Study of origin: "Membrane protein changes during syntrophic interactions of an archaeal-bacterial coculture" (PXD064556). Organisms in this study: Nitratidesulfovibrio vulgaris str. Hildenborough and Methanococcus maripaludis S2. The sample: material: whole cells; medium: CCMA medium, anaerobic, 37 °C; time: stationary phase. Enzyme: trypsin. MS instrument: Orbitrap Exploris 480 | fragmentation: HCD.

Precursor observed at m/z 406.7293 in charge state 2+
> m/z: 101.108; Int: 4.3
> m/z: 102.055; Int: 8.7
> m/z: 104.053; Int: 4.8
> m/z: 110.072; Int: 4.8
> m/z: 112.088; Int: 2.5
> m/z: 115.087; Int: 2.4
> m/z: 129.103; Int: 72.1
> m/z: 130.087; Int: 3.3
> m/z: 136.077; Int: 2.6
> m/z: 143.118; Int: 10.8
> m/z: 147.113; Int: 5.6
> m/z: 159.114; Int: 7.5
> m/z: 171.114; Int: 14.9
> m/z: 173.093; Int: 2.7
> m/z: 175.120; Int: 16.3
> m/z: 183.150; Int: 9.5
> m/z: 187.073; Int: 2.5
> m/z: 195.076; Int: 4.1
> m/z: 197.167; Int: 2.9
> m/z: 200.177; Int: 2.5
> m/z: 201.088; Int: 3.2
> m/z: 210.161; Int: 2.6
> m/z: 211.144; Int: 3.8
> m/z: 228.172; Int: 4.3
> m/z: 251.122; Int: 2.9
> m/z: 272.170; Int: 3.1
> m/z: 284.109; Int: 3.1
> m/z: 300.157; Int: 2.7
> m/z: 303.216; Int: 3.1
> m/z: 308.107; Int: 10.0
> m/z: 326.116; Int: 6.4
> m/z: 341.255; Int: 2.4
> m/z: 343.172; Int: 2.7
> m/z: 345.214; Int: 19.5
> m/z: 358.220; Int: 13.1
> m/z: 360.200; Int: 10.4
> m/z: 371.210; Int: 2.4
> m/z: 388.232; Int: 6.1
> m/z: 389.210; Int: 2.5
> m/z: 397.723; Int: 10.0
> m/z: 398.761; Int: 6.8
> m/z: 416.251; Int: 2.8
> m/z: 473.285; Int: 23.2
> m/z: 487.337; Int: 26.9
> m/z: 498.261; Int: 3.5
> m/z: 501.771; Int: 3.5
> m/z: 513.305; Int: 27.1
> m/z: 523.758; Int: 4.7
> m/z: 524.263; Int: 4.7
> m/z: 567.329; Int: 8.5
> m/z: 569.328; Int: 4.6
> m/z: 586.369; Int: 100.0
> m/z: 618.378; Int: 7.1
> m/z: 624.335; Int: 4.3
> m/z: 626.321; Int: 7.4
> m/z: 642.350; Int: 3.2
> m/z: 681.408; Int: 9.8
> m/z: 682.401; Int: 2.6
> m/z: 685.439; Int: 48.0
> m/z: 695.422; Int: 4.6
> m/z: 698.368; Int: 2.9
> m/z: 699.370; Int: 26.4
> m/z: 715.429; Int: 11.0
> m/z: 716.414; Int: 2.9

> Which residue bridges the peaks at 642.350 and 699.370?
The two peaks differ by 57.020; this matches glycine (G), residue mass 57.021.

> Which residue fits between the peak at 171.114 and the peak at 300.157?
It works out to 129.043, which fits glutamate (E) (residue mass 129.043).

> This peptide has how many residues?
Length: 8 residues.

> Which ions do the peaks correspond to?
y1 147.113
y3 345.214
y4 416.251
y5 513.305
y6 642.350
y7 699.370
b2 171.114
b3 300.157
y1-H2O 129.103
y1-NH3 130.087
y6-H2O 624.335
a2 143.118
precursor-H2O^2+ 397.723
K immonium 101.108
E immonium 102.055

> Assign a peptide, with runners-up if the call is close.
LGEPAPTK
Probability correct: 0.90
Next best: none
Another precursor seems to contribute: KVLIANR (2+), giving y1 175.120, b2 228.172, b3 341.255, y3 360.200, y4 473.285, y5 586.369, y6 685.439